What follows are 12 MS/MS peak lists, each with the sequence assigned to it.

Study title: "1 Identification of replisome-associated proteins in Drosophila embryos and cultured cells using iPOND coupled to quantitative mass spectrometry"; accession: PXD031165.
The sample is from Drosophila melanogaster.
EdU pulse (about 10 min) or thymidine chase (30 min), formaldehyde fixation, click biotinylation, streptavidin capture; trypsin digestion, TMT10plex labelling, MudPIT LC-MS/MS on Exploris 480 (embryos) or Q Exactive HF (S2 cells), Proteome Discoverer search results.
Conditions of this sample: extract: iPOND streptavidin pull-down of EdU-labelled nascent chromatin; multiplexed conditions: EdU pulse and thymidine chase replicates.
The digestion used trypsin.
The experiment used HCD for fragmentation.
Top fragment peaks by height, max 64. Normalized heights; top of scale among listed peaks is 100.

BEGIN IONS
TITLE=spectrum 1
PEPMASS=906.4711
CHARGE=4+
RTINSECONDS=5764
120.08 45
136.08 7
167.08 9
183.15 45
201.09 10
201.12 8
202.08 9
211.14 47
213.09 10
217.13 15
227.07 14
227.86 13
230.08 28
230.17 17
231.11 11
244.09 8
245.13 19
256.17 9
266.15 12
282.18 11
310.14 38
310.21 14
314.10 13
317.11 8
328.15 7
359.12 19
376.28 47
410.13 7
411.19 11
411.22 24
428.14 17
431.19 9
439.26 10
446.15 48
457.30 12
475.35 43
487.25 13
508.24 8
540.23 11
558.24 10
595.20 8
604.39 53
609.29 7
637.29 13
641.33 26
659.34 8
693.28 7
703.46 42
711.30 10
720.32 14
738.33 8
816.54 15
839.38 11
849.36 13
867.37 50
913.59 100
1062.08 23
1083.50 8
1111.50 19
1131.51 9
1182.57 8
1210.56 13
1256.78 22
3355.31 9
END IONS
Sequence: (ac)-SDNSPSVPLAEFTIPPDPTETEPFVPLVEVK(tmt) [high]
Peak assignments:
- y6, 913.59
- y3, 604.39
- b4, 446.15
- internal PL, 211.14
- y1, 376.28
- internal PL-28, 183.15
- imm. F, 120.08
- y2, 475.35
- y4, 703.46
- internal PPD, 310.14
- internal DN, 230.08
- internal PLAE, 411.22
- y17(2+), 1062.08
- y9, 1256.78
- internal PF, 245.13
- b3, 359.12
- whole tag, 230.17
- b4-18, 428.14
- internal PF-28, 217.13
- y5, 816.54
- b2-18, 227.07
- internal VPL, 310.21
- internal PPDPTE, 637.29
- y6(2+), 457.30
- internal PDPTE, 540.23
- internal PLA, 282.18
- internal PDPT, 411.19
- internal PD, 213.09
- internal PLVE, 439.26
- internal PTETE, 558.24
- internal AE, 201.09
- b7-18, 711.30
- internal NS, 202.08
- internal PPDPT, 508.24
- internal PLAEFT, 659.34
- internal DNS, 317.11
- internal PTE, 328.15

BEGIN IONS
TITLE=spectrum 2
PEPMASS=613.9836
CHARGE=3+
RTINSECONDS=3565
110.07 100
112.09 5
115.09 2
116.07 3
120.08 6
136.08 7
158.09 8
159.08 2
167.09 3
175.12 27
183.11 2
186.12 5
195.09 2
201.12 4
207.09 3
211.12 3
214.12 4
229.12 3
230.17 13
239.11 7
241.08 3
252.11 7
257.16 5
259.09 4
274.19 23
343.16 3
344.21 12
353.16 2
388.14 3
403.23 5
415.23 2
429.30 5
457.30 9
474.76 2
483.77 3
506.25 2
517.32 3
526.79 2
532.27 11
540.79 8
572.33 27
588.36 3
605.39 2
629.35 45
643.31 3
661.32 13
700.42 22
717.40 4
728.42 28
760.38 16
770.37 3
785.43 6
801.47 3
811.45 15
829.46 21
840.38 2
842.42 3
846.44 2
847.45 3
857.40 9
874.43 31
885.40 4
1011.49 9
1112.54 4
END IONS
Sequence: (tmt)-NIDGVTHNVEEEVR [very high]
Peak assignments:
- imm. H, 110.07
- b4, 629.35
- y7, 874.43
- b5, 728.42
- b3, 572.33
- y1, 175.12
- y2, 274.19
- a5, 700.42
- b6, 829.46
- y6, 760.38
- b6-18, 811.45
- y5, 661.32
- whole tag, 230.17
- b1, 344.21
- y4, 532.27
- y8, 1011.49
- b2, 457.30
- y7-17, 857.40
- y1-17, 158.09
- b8(2+), 540.79
- internal TH, 239.11
- internal HN, 252.11
- y3, 403.23
- y2-17, 257.16
- internal NV-28, 186.12
- imm. R-17, 112.09
- a2, 429.30
- internal VT, 201.12
- y9, 1112.54
- internal EE, 259.09
- internal NV, 214.12
- a6, 801.47
- internal EE-18, 241.08
- internal ID, 229.12
- internal TH-28, 211.12
- b7(2+), 483.77
- y5-18, 643.31
- internal EEE, 388.14
- internal NVE, 343.16
- internal VT-18, 183.11
- internal THN, 353.16
- y8(2+), 506.25
- b7-18(2+), 474.76

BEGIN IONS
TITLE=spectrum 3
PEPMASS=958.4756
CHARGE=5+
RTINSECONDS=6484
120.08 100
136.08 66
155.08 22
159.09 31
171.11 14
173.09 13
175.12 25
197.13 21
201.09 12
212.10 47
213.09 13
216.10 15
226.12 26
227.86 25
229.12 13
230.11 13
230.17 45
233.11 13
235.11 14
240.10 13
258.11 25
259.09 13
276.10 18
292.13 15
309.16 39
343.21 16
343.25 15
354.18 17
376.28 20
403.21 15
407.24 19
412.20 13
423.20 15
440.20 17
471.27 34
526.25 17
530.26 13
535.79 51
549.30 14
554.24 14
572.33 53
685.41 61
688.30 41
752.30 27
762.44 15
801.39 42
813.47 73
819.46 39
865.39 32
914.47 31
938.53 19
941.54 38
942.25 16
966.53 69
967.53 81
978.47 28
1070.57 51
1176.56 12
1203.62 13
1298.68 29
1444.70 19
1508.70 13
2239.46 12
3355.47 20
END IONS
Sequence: (tmt)-LDNLQQEIDFLTALYQAELSQM(ox)QTQISETNVILSM(ox)DNNR [high]
Peak assignments:
- imm. F, 120.08
- b5, 813.47
- imm. Y, 136.08
- b4, 685.41
- b3, 572.33
- b7, 1070.57
- whole tag, 230.17
- y7-64, 801.39
- y6-64, 688.30
- b6, 941.54
- y7, 865.39
- y8-64, 914.47
- b9, 1298.68
- y8, 978.47
- y6, 752.30
- y1, 175.12
- y13-64, 1444.70
- b1, 343.25
- y3, 403.21
- y9-18(2+), 530.26
- y13, 1508.70

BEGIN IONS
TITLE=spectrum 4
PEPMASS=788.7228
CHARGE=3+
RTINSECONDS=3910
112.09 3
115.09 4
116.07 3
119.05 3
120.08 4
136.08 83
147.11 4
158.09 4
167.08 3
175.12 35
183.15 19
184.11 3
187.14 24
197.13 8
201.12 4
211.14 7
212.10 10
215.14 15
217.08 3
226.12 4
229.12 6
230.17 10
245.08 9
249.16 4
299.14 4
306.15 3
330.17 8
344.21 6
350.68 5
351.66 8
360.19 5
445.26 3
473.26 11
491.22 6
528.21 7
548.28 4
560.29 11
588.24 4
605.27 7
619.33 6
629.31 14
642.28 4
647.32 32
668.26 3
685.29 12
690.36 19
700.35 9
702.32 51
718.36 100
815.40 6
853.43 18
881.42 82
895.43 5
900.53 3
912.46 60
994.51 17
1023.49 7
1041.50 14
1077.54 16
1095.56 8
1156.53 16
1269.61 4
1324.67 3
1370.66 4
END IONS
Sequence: (tmt)-NESSAYITIDEPLPNSNDR [very high]
Peak assignments:
- b5, 718.36
- imm. Y, 136.08
- b6, 881.42
- y8, 912.46
- y6, 702.32
- y1, 175.12
- b4, 647.32
- internal IT-28, 187.14
- a5, 690.36
- internal PL-28, 183.15
- a6, 853.43
- b7, 994.51
- y10, 1156.53
- b8-18, 1077.54
- internal IT, 215.14
- b4-18, 629.31
- y9, 1041.50
- y6-17, 685.29
- b3, 560.29
- b2, 473.26
- whole tag, 230.17
- internal PN, 212.10
- b5-18, 700.35
- internal DE, 245.08
- internal TID, 330.17
- y6(2+), 351.66
- internal IT-18, 197.13
- b8, 1095.56
- y5, 605.27
- internal PNSND, 528.21
- y9-18, 1023.49
- internal PL, 211.14
- y4, 491.22
- y7, 815.40
- b1, 344.21
- a4, 619.33
- internal ID, 229.12
- y8-17, 895.43
- internal ID-28, 201.12
- y1-17, 158.09
- internal PNS, 299.14
- y12, 1370.66
- y11, 1269.61
- y5-17, 588.24
- a2, 445.26
- internal ES, 217.08
- internal PN-28, 184.11
- imm. R-17, 112.09

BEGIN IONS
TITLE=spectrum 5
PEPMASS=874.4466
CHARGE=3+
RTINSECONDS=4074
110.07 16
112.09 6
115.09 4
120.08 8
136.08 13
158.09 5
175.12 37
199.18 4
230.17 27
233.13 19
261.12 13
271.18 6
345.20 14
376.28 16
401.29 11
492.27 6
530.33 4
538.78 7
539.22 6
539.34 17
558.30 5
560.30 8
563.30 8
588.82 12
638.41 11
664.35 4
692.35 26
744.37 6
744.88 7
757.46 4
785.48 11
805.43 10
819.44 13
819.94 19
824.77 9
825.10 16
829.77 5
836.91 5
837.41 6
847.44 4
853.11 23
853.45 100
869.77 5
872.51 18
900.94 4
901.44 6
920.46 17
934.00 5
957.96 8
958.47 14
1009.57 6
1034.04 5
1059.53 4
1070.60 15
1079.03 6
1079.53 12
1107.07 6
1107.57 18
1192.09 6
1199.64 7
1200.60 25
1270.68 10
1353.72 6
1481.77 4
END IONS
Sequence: (tmt)-DFAEIDRQM(ox)AEGQQNLELIR [very high]
Peak assignments:
- y1, 175.12
- whole tag, 230.17
- b4, 692.35
- precursor-64(3+), 853.11
- b6, 920.46
- y9, 1070.60
- b1, 345.20
- y3, 401.29
- b5, 805.43
- y11, 1270.68
- imm. F, 120.08
- b3, 563.30
- y10, 1199.64
- b7(2+), 538.78
- y12-64, 1353.72
- b2, 492.27
- imm. R-17, 112.09
- y2-17, 271.18
- y1-17, 158.09
- y6, 757.46
- y13-64, 1481.77
- y4, 530.33
- a4, 664.35
- b7-17, 1059.53

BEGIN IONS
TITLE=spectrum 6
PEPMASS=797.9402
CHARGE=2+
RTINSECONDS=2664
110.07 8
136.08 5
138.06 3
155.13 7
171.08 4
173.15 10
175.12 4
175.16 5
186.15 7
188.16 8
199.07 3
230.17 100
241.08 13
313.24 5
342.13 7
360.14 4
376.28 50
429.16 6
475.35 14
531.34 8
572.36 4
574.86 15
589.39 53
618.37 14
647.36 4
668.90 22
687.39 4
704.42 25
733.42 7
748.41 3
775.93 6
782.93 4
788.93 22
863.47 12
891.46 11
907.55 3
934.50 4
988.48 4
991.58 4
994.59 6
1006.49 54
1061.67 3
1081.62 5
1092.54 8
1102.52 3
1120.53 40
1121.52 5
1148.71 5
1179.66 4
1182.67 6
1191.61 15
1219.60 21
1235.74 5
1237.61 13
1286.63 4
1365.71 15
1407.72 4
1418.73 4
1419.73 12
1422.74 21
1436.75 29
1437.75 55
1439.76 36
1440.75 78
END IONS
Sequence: (ac)-SETSSK(tmt)DNVK(tmt) [very high]
Peak assignments:
- whole tag, 230.17
- b7, 1006.49
- y3, 589.39
- y1, 376.28
- b8, 1120.53
- y4, 704.42
- y8(2+), 668.90
- precursor-18(2+), 788.93
- b9, 1219.60
- a9, 1191.61
- y6(2+), 574.86
- y7(2+), 618.37
- y2, 475.35
- b2-18, 241.08
- a6, 863.47
- b6, 891.46
- a8, 1092.54
- y5(2+), 531.34
- b3-18, 342.13
- y9(2+), 733.42
- b4-18, 429.16
- y6, 1148.71
- y7, 1235.74
- y3-17, 572.36
- b3, 360.14
- b7-18, 988.48
- y4-17, 687.39
- internal SSK(tmt)D, 647.36
- y5, 1061.67
- b8-18, 1102.52

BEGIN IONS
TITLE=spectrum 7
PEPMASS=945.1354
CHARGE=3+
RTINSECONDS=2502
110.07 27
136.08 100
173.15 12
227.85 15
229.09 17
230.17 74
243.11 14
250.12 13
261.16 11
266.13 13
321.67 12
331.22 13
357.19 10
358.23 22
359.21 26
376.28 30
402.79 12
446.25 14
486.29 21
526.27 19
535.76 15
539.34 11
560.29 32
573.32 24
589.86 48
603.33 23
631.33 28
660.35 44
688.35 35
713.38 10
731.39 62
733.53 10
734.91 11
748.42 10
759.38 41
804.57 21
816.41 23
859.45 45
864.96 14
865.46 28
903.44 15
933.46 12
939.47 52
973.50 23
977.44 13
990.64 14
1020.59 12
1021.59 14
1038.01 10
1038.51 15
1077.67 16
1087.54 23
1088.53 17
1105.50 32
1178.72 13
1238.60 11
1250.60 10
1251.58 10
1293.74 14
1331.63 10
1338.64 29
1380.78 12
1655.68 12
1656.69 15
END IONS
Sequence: (tmt)-ESNAGAGSSDSSSSSDTSGEAK(tmt)K(tmt) [very high]
Peak assignments:
- whole tag, 230.17
- a6, 731.39
- precursor-17(3+), 939.47
- y7(2+), 589.86
- a5, 660.35
- b6, 759.38
- b5, 688.35
- b3, 560.29
- b10, 1105.50
- y1, 376.28
- b4, 631.33
- y13(2+) 13C, 865.46
- b1, 359.21
- b7, 816.41
- a4, 603.33
- y3, 804.57
- y6, 1077.67
- b16 13C, 1656.69
- b8, 903.44
- y17(2+) 13C, 1038.51
- b2, 446.25
- y8, 1293.74
- y5, 990.64
- y13(2+), 864.96
- internal NAG, 243.11
- y7, 1178.72
- a1, 331.22
- y3(2+), 402.79
- b16, 1655.68
- y9, 1380.78
- y6(2+), 539.34
- y2, 733.53
- y17(2+), 1038.01

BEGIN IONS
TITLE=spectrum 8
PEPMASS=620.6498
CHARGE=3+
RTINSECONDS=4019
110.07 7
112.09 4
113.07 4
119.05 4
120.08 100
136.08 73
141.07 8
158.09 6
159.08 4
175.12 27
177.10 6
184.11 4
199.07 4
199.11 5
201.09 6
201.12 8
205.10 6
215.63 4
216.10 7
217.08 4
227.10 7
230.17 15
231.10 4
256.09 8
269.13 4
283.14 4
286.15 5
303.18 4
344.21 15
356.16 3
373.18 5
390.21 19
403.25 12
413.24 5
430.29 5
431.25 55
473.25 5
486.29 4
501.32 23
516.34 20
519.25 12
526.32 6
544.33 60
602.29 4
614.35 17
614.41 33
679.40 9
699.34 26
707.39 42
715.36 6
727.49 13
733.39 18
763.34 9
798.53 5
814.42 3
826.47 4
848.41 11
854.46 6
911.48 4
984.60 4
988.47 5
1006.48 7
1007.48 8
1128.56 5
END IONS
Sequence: (tmt)-NSIYFGTDLTESQR [very high]
Peak assignments:
- imm. F, 120.08
- imm. Y, 136.08
- b3, 544.33
- b2, 431.25
- b4, 707.39
- y1, 175.12
- a3, 516.34
- y3, 390.21
- y6, 733.39
- whole tag, 230.17
- b1, 344.21
- y4, 519.25
- a2, 403.25
- y7, 848.41
- a4, 679.40
- internal SI, 201.12
- internal GT-18, 141.07
- y9 13C, 1007.48
- y9, 1006.48
- internal SQ, 216.10
- y1-17, 158.09
- b5, 854.46
- b3-18, 526.32
- internal FG, 205.10
- internal FG-28, 177.10
- b2-18, 413.24
- y9-18, 988.47
- y2-17, 286.15
- y3-17, 373.18
- y5-18, 602.29
- b6, 911.48
- internal TE, 231.10
- internal TD-18, 199.07
- internal GT, 159.08
- imm. R-17, 112.09
- a5, 826.47
- internal TD, 217.08
- y2, 303.18

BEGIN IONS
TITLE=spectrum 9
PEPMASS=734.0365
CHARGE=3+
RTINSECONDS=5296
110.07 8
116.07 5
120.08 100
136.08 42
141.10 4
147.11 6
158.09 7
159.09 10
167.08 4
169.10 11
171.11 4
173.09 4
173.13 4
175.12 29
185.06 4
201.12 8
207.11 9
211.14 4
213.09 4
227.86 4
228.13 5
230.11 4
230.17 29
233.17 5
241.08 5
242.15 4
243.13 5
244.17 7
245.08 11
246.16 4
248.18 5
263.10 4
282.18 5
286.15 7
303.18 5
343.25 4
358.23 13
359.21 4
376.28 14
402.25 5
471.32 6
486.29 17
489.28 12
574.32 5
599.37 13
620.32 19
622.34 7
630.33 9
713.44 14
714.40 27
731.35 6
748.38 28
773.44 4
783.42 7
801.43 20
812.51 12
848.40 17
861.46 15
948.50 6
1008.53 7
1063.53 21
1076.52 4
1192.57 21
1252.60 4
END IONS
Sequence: (tmt)-QQLDSFDEFIQMSVQR [very high]
Peak assignments:
- imm. F, 120.08
- y1, 175.12
- whole tag, 230.17
- y6, 748.38
- b4, 714.40
- b7, 1063.53
- b8, 1192.57
- b5, 801.43
- y5, 620.32
- b2, 486.29
- y7, 861.46
- b1, 358.23
- b3, 599.37
- y4, 489.28
- internal DE, 245.08
- y1-17, 158.09
- y2-17, 286.15
- b5-18, 783.42
- y8, 1008.53
- b6, 948.50
- y6-17, 731.35
- y3, 402.25
- y2, 303.18
- internal VQ, 228.13
- a5, 773.44
- y10, 1252.60
- internal QL, 242.15
- internal FD, 263.10

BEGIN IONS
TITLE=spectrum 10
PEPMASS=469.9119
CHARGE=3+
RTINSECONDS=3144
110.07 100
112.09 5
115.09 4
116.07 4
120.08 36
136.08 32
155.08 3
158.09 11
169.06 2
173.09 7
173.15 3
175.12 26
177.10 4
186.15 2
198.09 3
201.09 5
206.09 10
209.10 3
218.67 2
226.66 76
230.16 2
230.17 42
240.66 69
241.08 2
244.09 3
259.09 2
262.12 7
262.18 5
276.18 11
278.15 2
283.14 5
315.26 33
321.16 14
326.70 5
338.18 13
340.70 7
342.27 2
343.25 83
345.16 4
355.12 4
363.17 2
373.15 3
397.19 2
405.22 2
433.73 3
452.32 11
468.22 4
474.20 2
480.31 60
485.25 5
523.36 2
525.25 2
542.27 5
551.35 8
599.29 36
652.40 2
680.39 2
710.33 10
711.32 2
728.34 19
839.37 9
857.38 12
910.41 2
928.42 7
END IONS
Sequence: (tmt)-IHAEEGGFYR [very high]
Peak assignments:
- imm. H, 110.07
- b1, 343.25
- b2(2+), 240.66
- b2, 480.31
- whole tag, 230.17
- y5, 599.29
- imm. F, 120.08
- a1, 315.26
- imm. Y, 136.08
- y1, 175.12
- y6, 728.34
- y2-17, 321.16
- y2, 338.18
- y7, 857.38
- a2, 452.32
- b3(2+), 276.18
- y1-17, 158.09
- y6-18, 710.33
- y7-18, 839.37
- b3, 551.35
- b4(2+), 340.70
- y8, 928.42
- internal AE-28, 173.09
- internal GGF, 262.12
- imm. R-17, 112.09
- internal AE, 201.09
- y4, 542.27
- y3, 485.25
- y3-17, 468.22
- internal HA, 209.10
- b6(2+), 433.73
- internal EGG, 244.09
- b4, 680.39
- a3, 523.36
- internal EE, 259.09
- internal EE-18, 241.08
- y4-17, 525.25
- a4, 652.40
- b5(2+), 405.22
- y8-18, 910.41

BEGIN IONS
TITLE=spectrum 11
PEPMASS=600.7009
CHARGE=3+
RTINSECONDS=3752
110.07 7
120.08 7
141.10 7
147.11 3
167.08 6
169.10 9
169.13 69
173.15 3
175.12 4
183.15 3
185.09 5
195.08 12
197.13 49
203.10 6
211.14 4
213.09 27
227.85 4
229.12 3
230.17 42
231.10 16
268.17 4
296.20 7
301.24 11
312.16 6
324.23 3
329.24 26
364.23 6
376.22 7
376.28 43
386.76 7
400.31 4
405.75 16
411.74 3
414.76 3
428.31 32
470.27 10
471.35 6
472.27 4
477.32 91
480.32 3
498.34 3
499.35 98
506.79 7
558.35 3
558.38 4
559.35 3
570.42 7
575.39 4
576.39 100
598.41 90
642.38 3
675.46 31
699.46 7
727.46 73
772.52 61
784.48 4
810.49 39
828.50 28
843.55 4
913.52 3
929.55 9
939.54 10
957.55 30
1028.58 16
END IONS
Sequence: (tmt)-VVAVETEAPVVTK(tmt) [very high]
Peak assignments:
- y3, 576.39
- b3, 499.35
- y2, 477.32
- b4, 598.41
- b5, 727.46
- internal PV-28, 169.13
- y5, 772.52
- internal PV, 197.13
- y1, 376.28
- whole tag, 230.17
- b6-18, 810.49
- b2, 428.31
- y4, 675.46
- b7, 957.55
- b6, 828.50
- internal ET-18, 213.09
- b1, 329.24
- b8, 1028.58
- internal ET, 231.10
- a1, 301.24
- b7-18, 939.54
- internal AP, 169.10
- a7, 929.55
- a5, 699.46
- a4, 570.42
- internal PVV, 296.20
- y5(2+), 386.76
- internal AP-28, 141.10
- a3, 471.35
- internal ET-28, 203.10
- y6, 843.55
- y3-18, 558.38
- internal APV, 268.17
- a2, 400.31
- y10-18(2+), 642.38
- internal VE, 229.12

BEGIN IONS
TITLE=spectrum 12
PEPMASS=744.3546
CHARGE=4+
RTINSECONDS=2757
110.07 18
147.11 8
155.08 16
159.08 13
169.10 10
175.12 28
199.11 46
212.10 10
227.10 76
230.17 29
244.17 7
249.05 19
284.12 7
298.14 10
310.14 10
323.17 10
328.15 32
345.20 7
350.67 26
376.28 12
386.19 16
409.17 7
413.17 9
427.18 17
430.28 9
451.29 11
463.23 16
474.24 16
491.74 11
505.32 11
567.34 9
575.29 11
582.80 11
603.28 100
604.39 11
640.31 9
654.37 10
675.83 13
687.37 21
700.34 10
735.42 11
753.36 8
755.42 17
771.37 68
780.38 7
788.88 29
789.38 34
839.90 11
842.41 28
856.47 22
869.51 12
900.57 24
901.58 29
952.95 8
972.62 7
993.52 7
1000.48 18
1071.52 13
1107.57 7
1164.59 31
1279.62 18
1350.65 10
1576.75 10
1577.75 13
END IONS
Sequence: (tmt)-DEEPAATGAPETPEADGGGHTTSHAALR [very high]
Peak assignments:
- b3, 603.28
- internal EP, 227.10
- b5, 771.37
- internal TP, 199.11
- y16(2+) 13C, 789.38
- internal PET, 328.15
- y12, 1164.59
- whole tag, 230.17
- y16(2+), 788.88
- b6, 842.41
- y1, 175.12
- y8, 856.47
- b8, 1000.48
- imm. H, 110.07
- y13, 1279.62
- internal EEPA, 427.18
- y7, 755.42
- b2, 474.24
- b9, 1071.52
- internal TG, 159.08
- y16 13C, 1577.75
- y14(2+), 675.83
- a3, 575.29
- y12(2+), 582.80
- internal PET-18, 310.14
- internal EPA, 298.14
- y6, 654.37
- y16, 1576.75
- y14, 1350.65
- internal PA, 169.10
- b4, 700.34
- y13(2+), 640.31
- internal PEAD, 413.17
- y5, 567.34
- y4, 430.28
- b5-18, 753.36
- b1, 345.20
- y9, 993.52
- y11, 1107.57